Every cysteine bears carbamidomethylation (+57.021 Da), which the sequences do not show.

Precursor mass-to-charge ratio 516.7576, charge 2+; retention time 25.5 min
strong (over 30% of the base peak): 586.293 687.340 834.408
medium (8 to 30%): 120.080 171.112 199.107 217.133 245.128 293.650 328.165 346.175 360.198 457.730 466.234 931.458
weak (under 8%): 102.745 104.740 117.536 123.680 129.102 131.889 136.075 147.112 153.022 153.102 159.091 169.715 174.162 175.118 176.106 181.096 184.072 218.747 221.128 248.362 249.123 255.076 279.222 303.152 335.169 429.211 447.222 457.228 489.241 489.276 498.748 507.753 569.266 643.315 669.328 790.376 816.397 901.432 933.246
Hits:
1) TPFTPENAR | 99%
Modifications: none
Calculated monoisotopic mass: 1031.5036 Da
Precursor error: -2.9 ppm
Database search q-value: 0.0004
Residues the ladder does not order: N7-A8
Assignments: 120.080 -> imm(F) | 171.112 -> a2 | 175.118 -> y1 | 181.096 -> b2-H2O | 199.107 -> b2 | 217.133 -> int(PF-CO) | 221.128 -> int(FT-CO) | 245.128 -> int(PF) | 249.123 -> int(FT) | 293.650 -> y5++ | 328.165 -> b3-H2O | 335.169 -> y6-H2O++ | 346.175 -> b3 | 360.198 -> y3 | 429.211 -> b4-H2O | 447.222 -> b4 | 457.228 -> y8-H2O++ | 466.234 -> y8++ | 489.241 -> y4 | 507.753 -> precursor-H2O++ | 569.266 -> y5-NH3 | 586.293 -> y5 | 669.328 -> y6-H2O | 687.340 -> y6 | 816.397 -> y7-H2O | 834.408 -> y7 | 931.458 -> y8

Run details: Sample source (organism): Flavobacterium johnsoniae UW101. Sample conditions: strain: UW101; extract: SDS-PAGE gel bands, trypsin digest. Proteolysis: trypsin. The instrument was Orbitrap Fusion Lumos.